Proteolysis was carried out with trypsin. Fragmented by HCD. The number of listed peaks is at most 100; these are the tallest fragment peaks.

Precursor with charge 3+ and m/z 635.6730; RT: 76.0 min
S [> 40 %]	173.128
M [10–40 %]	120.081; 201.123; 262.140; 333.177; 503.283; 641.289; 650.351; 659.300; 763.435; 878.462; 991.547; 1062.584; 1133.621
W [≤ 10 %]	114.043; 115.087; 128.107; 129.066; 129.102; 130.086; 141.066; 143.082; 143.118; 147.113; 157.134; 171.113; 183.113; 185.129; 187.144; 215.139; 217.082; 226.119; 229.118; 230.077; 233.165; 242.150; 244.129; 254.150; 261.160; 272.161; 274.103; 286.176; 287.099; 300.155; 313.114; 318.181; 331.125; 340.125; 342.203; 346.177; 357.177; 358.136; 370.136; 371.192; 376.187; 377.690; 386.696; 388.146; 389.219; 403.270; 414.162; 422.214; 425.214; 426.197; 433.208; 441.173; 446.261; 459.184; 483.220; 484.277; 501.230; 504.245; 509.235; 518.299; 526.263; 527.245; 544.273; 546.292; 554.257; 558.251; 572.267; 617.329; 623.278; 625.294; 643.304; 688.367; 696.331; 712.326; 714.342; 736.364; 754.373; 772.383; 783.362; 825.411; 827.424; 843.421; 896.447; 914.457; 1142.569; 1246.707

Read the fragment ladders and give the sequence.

At charge 3+, a precursor m/z of 635.6730 gives a neutral mass of 1903.997 Da.

With water plus a proton (19.018) as the starting point, the y ladder from the C-terminus reads:
y1 147.113: +128.095 = K
y2 262.140: +115.027 = D
y3 333.177: +71.037 = A
y4 446.261: +113.084 = L/I
y5 503.283: +57.022 = G
y6 650.351: +147.068 = F
y7 763.435: +113.084 = L/I
y8 878.462: +115.027 = D
y9 991.547: +113.085 = L/I
y10 1062.584: +71.037 = A
y11 1133.621: +71.037 = A
y12 1246.707: +113.086 = L/I
From: last y ion; to: whole peptide (MH+); difference: 658.30 = an unresolved gap

The b-ion series, read from the N-terminus, with a start of 1.007 (one proton):
b2 201.123: +200.116 = perhaps L/I + S, or T + V (order unknown)
b3 272.161: +71.038 = A
b 558.251: +286.090 = an unresolved gap
b 659.300: +101.049 = T
b 772.383: +113.083 = L/I
b 843.421: +71.038 = A
b 914.457: +71.036 = A
b 1142.569: +228.112 = perhaps D + L/I, or E + V, or M + P (order unknown)

Result: [200.116]A[286.090]TLAALDLFGLADK, incomplete where a mass is shown. L = Leu or Ile.

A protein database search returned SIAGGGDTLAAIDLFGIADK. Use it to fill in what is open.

- SI: calculated 200.116, observed 200.116
- GGGD: calculated 286.091, observed 286.090
Its calculated mass is 1903.989 Da, and the precursor gives 1903.997.

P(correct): 99%
Peak identities: 147.113 [y1] | 262.140 [y2] | 333.177 [y3] | 446.261 [y4] | 503.283 [y5] | 650.351 [y6] | 763.435 [y7] | 878.462 [y8] | 991.547 [y9] | 1062.584 [y10] | 1133.621 [y11] | 1246.707 [y12] | 201.123 [b2] | 272.161 [b3] | 558.251 [b7] | 659.300 [b8] | 772.383 [b9] | 843.421 [b10] | 914.457 [b11] | 1142.569 [b13] | 129.102 [y1-H2O] | 130.086 [y1-NH3] | 244.129 [y2-H2O] | 183.113 [b2-H2O] | 254.150 [b3-H2O] | 425.214 [b6-H2O] | 641.289 [b8-H2O] | 754.373 [b9-H2O] | 825.411 [b10-H2O] | 896.447 [b11-H2O] | 173.128 [a2] | 115.087 [internal AA-CO] | 129.066 [internal AG] | 143.082 [internal AA] | 143.118 [internal GI-CO] | 157.134 [internal IA-CO] | 171.113 [internal GI] | 185.129 [internal IA] | 187.144 [internal TL-CO] | 215.139 [internal TL] | 217.082 [internal DT] | 229.118 [internal ID] | 230.077 [internal GGD] | 233.165 [internal LF-CO] | 242.150 [internal IAG] | 261.160 [internal LF] | 274.103 [internal GDT] | 286.176 [internal TLA] | 287.099 [internal GGGD] | 300.155 [internal AID] | 318.181 [internal LFG] | 331.125 [internal GGDT] | 342.203 [internal IDL] | 357.177 [internal GIAD] | 371.192 [internal AAID] | 376.187 [internal DLF] | 389.219 [internal FGIA] | 433.208 [internal DLFG] | 120.081 [Imm-F]